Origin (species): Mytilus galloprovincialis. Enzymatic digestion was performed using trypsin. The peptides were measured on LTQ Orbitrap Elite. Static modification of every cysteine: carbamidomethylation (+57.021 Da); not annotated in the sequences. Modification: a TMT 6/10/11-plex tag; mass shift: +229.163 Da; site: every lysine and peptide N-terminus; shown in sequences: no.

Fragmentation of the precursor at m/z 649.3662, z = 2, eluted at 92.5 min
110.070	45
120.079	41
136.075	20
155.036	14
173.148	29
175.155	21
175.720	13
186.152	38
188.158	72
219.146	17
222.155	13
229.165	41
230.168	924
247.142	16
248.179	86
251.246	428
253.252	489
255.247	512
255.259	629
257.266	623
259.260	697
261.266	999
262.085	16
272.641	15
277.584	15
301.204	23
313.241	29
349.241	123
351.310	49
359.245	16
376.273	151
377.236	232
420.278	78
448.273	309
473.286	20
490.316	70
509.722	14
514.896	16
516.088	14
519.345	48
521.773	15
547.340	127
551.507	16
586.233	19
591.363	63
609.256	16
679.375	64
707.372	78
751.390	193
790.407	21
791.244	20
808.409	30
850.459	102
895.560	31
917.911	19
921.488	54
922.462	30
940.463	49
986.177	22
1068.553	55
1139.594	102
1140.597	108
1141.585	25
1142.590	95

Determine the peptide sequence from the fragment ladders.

Precursor (2+) at m/z 649.3662: neutral mass 1296.718 Da.

Beginning at water plus a proton (19.018), read the y ions from the C-terminus:
y1 376.273: +357.255 = K(+229.16)
y2 490.316: +114.043 = N
y3 591.363: +101.047 = T
y4 751.390: +160.027 = C(+57.02)
y5 850.459: +99.069 = V
y6 921.488: +71.029 = A
What is left from the last y ion to MH+: 376.24 = F with the terminal +229.16

b series, read from the N-terminus, starting from a proton (1.007):
b1 377.236: +376.229 = F with the terminal +229.16
b2 448.273: +71.037 = A
b3 547.340: +99.067 = V
b4 707.372: +160.032 = C(+57.02)
b5 808.409: +101.037 = T
b6 922.462: +114.053 = N
Taking water and the last b ion from MH+ leaves 357.25 = K(+229.16)

For the matched peptide, FAVCTNK, the calculated mass is 1296.727 Da.

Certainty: 99%
What each peak is: F immonium 120.079 | tag ion 230.168 | a1 349.241 | y1-NH3 359.245 | y1 376.273 | b1 377.236 | a2 420.278 | b2 448.273 | y2-NH3 473.286 | y2 490.316 | a3 519.345 | b3 547.340 | y3 591.363 | a4 679.375 | b4 707.372 | y4 751.390 | b5-H2O 790.407 | b5 808.409 | y5 850.459 | y6 921.488 | b6 922.462